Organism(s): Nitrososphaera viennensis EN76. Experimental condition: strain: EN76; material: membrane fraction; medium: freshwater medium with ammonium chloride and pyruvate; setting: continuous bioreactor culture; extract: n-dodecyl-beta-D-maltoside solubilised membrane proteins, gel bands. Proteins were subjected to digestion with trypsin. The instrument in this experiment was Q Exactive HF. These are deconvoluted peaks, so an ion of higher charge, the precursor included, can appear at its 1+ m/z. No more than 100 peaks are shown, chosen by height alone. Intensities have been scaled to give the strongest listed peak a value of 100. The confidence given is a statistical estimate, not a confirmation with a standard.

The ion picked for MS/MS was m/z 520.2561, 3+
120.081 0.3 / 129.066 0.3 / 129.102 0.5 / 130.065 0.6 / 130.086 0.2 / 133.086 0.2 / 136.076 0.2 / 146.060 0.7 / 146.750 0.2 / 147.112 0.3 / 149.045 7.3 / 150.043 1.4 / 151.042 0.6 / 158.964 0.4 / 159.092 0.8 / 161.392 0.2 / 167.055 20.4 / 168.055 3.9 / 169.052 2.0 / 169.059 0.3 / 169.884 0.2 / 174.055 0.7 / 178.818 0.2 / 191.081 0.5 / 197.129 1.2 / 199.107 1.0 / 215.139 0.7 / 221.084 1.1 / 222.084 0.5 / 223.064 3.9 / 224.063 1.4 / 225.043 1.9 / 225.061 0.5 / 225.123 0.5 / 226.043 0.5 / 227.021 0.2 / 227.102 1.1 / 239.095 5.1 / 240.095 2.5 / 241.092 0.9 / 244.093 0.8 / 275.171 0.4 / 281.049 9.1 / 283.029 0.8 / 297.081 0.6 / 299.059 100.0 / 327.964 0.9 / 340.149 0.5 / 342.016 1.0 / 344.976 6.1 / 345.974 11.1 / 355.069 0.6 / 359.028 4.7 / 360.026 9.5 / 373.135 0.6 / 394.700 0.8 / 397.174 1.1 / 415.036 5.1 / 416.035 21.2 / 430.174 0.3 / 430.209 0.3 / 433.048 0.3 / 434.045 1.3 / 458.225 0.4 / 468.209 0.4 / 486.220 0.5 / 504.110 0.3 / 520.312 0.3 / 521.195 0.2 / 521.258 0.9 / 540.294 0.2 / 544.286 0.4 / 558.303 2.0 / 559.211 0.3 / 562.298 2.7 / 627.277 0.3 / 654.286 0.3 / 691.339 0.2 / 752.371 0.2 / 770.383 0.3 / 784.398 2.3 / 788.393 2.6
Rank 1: no reliable match